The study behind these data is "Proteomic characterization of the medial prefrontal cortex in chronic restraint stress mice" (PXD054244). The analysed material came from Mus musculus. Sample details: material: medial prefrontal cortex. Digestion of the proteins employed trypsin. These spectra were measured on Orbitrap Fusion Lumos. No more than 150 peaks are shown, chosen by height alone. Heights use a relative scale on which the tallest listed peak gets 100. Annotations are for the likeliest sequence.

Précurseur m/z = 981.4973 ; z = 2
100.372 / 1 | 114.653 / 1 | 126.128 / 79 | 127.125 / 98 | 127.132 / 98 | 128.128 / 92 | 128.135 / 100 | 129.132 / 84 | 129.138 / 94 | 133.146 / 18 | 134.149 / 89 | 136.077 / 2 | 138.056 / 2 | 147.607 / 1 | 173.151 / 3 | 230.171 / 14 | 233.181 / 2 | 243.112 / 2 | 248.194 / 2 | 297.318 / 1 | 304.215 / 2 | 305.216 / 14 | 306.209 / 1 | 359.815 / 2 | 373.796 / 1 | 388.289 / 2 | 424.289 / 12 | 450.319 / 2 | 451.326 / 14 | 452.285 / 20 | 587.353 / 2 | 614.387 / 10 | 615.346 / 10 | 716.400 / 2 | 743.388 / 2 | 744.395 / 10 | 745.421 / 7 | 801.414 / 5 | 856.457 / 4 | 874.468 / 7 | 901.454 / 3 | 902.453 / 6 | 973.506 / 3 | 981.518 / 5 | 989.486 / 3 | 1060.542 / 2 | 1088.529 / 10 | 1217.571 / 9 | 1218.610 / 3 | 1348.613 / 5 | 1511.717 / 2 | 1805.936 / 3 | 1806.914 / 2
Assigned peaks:
ion	m/z
y1 +K[+304.2071]	451.326
y2 +Y	614.387
y3 +M	745.421
y4 +E	874.468
y5 +D	989.486
y6 +A	1060.542
y8 +GT	1218.610
b1 +[+304.2071]-F	452.285
b2 +Y	615.346
b3 +E	744.395
b4 +G	801.414
b5 +T	902.453
b6 +A	973.506
b7 +D	1088.529
b8 +E	1217.571
b9 +M	1348.613
y4-H2O	856.457
a1	424.289
a2	587.353
a3	716.400
Y immonium	136.077
cleaved tag	305.216
reporter ion	126.128
reporter ion	127.125
reporter ion	127.132
reporter ion	128.128
reporter ion	128.135
reporter ion	129.132
reporter ion	129.138
reporter ion	133.146
reporter ion	134.149
Ranked matches:
1) [+304.2071]-FYEGTADEMYK[+304.2071] (99%)
Precursor mass error: +3.2 ppm | Cleavages seen: 10 of 10 | Organism: Mus musculus